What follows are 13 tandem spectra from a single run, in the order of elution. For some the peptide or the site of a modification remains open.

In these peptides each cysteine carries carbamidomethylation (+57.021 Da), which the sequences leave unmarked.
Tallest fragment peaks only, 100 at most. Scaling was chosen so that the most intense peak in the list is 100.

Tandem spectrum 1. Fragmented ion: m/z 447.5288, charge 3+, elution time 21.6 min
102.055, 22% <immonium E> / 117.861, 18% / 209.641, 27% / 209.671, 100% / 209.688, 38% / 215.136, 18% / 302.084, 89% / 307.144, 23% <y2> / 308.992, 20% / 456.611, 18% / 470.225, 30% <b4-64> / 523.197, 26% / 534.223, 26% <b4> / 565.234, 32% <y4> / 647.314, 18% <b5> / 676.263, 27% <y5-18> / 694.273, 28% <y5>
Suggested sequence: KEEM[Oxidation]IEEECK
Match probability: 0.90
Backbone bonds with an ion: 4 of 9

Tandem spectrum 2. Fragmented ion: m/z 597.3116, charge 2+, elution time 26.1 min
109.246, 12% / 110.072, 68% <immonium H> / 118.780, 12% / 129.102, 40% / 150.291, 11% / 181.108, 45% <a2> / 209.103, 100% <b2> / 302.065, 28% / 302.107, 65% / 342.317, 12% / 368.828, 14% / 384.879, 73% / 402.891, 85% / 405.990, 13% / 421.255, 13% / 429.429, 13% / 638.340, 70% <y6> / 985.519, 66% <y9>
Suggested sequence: HATFVPHTAGR
Match probability: 0.60

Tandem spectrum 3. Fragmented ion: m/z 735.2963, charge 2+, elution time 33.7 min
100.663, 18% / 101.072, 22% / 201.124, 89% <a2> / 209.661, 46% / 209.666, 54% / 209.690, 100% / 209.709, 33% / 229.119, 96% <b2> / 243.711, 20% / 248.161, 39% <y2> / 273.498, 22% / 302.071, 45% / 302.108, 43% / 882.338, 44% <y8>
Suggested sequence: VEMNNGEGEDM[Oxidation]TK
Match probability: 0.80
Alternative assignments: VEM[Oxidation]NNGEGEDMTK [0.05]
The site of the modification is ambiguous.

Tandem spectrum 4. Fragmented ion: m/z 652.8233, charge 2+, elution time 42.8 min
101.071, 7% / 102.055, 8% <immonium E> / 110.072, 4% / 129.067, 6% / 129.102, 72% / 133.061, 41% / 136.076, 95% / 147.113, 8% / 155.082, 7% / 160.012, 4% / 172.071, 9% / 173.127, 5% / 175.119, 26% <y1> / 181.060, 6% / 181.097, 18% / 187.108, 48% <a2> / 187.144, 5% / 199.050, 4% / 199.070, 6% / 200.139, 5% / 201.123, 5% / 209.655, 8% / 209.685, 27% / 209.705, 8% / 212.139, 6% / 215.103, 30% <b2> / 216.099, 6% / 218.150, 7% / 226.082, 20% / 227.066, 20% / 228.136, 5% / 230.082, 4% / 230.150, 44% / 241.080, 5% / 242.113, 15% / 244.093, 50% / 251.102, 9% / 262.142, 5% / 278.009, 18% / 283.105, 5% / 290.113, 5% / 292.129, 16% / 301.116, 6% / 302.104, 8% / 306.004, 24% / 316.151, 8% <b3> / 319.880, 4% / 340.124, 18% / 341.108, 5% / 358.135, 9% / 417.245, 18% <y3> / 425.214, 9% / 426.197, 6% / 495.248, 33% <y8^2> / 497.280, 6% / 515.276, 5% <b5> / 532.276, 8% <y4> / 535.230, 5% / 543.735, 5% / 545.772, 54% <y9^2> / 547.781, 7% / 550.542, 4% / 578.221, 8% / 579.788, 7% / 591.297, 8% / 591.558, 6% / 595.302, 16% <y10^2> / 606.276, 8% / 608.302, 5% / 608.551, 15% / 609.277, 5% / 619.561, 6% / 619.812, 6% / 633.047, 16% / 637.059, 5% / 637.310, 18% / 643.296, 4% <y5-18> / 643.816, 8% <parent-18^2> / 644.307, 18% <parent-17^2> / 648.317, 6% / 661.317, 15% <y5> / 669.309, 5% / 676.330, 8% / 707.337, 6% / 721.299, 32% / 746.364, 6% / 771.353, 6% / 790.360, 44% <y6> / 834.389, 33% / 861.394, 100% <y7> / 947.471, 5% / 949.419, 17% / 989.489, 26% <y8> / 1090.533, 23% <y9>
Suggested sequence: DVTKAEEDLER
Match probability: 0.90
Backbone bonds with an ion: 9 of 10

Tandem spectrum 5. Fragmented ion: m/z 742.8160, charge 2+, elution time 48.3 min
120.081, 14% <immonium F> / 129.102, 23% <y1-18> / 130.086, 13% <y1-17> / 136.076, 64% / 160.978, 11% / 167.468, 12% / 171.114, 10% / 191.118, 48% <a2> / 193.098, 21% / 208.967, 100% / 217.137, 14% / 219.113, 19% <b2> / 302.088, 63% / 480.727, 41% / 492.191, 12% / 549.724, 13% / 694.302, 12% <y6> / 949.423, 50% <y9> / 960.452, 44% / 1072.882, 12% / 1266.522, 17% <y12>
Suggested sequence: AFDDSPASSAEMEK
Match probability: 0.60

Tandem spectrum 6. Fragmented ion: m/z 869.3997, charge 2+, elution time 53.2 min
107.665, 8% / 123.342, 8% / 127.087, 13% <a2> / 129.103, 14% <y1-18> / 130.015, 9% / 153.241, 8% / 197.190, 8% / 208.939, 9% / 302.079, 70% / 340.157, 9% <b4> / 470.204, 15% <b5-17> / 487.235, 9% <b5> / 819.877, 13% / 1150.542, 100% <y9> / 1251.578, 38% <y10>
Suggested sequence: GPANFTPDEEEEFKK
Match probability: 0.60

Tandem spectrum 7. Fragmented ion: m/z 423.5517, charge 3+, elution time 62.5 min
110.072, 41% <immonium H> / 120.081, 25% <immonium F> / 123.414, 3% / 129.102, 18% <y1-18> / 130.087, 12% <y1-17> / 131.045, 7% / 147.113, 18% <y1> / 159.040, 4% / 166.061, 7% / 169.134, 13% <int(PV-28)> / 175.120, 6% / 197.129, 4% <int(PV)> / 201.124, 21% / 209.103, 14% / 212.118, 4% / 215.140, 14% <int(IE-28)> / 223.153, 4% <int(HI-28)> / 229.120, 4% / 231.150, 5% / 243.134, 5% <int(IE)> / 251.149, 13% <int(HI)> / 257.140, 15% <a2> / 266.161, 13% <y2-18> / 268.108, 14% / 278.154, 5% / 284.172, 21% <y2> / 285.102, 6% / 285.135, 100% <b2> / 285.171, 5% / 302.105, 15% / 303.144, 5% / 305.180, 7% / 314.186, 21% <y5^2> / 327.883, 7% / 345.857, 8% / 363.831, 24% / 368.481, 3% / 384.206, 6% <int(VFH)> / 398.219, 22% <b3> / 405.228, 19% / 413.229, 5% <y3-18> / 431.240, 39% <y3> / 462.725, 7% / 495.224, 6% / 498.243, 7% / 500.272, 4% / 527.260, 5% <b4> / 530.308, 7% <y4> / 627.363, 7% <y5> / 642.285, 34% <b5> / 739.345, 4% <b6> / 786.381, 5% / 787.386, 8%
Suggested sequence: FHIEDPVFHK
Match probability: 0.99
Backbone bonds with an ion: 8 of 9

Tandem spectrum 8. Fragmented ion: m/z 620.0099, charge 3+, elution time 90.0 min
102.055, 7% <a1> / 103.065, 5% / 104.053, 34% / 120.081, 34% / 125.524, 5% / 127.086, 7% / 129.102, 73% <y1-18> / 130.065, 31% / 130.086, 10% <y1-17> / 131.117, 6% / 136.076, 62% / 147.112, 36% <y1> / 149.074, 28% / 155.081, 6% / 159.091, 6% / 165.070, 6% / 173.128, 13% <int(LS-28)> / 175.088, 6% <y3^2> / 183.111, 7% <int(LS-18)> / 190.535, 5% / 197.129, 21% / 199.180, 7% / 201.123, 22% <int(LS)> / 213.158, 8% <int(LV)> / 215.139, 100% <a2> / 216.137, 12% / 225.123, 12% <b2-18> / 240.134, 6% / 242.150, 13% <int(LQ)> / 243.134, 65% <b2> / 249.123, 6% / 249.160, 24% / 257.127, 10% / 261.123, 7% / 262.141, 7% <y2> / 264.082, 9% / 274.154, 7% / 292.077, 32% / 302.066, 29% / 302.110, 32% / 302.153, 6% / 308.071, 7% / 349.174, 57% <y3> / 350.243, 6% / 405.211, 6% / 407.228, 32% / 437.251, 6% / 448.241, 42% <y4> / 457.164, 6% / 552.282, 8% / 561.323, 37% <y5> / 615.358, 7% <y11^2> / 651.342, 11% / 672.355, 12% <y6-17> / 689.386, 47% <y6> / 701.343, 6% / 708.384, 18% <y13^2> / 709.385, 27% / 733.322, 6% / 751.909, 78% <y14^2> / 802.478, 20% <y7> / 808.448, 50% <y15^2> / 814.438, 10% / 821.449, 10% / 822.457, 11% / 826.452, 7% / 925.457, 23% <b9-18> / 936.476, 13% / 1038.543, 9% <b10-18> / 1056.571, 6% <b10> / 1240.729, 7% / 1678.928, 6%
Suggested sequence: ELLSGEKEGLLQLVSDK
Match probability: 0.99
Backbone bonds with an ion: 11 of 16

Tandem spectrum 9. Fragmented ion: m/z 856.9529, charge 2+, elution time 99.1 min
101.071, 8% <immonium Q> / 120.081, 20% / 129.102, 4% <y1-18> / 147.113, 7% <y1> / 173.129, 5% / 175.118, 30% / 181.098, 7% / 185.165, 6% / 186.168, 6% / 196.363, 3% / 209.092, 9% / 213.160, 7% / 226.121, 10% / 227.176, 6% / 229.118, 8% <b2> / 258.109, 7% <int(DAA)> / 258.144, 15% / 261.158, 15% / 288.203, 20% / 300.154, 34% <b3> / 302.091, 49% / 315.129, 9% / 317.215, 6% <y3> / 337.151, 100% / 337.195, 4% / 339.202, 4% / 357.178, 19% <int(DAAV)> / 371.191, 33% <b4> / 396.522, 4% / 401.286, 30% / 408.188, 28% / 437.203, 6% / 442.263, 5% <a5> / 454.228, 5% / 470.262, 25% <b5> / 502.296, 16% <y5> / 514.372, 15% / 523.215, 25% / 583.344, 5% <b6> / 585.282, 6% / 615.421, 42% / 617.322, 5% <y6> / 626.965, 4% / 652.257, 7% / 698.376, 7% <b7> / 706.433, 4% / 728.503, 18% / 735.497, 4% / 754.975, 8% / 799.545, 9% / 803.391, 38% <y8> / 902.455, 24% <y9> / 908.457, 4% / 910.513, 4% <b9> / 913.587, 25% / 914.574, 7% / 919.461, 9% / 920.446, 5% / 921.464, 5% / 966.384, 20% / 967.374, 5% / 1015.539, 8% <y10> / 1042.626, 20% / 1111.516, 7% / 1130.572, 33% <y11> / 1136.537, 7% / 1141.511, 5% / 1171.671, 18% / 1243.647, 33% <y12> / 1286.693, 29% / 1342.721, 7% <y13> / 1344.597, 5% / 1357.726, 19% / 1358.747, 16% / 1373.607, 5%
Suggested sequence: LDAAVLDLVADDGQGIK
Match probability: 0.99
Backbone bonds with an ion: 12 of 16

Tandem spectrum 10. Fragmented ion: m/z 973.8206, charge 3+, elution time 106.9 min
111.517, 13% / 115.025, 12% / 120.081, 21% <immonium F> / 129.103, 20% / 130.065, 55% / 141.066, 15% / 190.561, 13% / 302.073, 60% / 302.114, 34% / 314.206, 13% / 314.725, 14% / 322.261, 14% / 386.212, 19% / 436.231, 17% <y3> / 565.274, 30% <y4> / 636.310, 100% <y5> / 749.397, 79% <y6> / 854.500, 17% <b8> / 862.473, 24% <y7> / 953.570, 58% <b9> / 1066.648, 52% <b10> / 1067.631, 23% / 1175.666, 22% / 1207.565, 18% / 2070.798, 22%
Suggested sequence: KLDLDGLVVIGGDDSNTNACLLAENFR
Match probability: 0.90
Backbone bonds with an ion: 8 of 26

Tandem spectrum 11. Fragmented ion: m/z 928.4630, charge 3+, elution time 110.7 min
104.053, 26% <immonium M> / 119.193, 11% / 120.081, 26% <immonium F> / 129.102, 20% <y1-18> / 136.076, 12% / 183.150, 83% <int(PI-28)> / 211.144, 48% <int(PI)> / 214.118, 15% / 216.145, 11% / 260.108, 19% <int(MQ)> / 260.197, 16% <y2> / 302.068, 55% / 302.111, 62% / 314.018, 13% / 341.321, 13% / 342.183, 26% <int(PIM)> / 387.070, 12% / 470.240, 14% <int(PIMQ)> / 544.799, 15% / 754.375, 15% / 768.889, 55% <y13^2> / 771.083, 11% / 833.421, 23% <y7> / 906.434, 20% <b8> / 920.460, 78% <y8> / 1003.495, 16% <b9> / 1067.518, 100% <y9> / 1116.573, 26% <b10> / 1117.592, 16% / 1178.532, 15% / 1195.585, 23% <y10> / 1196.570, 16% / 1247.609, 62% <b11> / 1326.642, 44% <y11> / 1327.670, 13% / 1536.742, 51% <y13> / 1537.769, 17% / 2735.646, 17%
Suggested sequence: IMKEEAFGPIMPIMQFSTDEEVIK
Match probability: 0.90
Backbone bonds with an ion: 10 of 23

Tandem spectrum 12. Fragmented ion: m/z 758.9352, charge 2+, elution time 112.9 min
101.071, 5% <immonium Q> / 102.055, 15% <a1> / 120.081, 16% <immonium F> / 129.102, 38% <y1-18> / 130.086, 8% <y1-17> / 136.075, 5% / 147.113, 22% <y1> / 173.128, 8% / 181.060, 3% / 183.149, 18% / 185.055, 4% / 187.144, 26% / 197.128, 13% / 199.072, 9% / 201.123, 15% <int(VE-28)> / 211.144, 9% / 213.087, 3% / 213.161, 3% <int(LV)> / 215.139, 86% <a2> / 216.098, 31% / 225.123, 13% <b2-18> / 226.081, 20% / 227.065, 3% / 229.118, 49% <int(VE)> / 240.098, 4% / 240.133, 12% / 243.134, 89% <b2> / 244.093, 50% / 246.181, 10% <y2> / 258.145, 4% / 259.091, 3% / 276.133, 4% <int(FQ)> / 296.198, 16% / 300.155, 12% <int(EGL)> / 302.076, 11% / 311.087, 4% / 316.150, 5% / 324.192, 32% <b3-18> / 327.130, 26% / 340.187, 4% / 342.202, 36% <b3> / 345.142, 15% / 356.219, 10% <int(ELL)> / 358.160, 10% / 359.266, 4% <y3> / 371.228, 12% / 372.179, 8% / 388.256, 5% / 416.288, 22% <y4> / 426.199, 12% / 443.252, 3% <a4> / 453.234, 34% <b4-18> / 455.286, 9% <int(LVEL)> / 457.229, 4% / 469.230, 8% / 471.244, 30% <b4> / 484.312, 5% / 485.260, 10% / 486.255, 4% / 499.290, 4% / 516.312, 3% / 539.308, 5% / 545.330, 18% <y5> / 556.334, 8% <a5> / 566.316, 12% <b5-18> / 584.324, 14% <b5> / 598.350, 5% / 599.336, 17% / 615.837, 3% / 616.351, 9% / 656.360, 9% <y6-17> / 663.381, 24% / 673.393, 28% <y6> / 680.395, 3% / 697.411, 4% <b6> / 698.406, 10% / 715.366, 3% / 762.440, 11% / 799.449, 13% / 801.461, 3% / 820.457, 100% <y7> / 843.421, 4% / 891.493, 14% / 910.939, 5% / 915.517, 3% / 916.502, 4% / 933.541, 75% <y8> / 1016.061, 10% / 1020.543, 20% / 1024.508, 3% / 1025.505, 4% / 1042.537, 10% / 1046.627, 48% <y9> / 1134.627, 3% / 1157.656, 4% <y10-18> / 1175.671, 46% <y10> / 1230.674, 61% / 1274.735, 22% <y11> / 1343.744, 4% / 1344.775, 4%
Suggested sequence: ELVELLFQEGLVK
Match probability: 0.99
Backbone bonds with an ion: 11 of 12
Looks chimeric with: NETVDLEKIPIEEVFQQLK (3+), giving 244.093 is b2; 345.142 is b3; 388.256 is y3; 516.312 is y4; 663.381 is y5; 891.493 is y7; 1020.543 is y8; 1042.537 is b9; 1230.674 is y10

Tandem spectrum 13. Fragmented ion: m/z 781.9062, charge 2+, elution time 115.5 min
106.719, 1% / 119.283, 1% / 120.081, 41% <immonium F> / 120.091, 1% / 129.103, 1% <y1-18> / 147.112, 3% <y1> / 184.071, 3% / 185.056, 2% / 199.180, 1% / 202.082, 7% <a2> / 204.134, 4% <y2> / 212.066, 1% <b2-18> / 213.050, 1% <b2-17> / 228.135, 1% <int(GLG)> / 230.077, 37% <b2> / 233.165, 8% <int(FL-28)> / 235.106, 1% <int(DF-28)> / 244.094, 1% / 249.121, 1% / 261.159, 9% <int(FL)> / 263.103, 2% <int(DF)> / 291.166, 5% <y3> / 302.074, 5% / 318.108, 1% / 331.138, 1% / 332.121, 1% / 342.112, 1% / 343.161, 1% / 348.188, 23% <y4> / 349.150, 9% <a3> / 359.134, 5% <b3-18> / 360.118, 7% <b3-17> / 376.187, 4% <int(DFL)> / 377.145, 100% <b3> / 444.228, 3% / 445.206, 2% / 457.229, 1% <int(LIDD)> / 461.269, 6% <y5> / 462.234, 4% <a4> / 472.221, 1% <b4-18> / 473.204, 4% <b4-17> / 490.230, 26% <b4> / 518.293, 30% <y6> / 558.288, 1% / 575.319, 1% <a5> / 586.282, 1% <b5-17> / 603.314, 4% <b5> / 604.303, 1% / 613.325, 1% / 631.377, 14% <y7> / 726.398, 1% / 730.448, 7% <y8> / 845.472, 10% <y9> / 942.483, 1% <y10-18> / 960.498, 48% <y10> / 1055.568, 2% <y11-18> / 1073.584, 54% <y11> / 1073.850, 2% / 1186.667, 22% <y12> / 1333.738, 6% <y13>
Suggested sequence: NDFLIDDVLGLGSGK
Match probability: 0.99
Backbone bonds with an ion: 13 of 14

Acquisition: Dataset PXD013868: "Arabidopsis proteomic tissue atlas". Taxonomy: Arabidopsis thaliana. The protease used was trypsin. Run on Q Exactive HF, fragmented with HCD.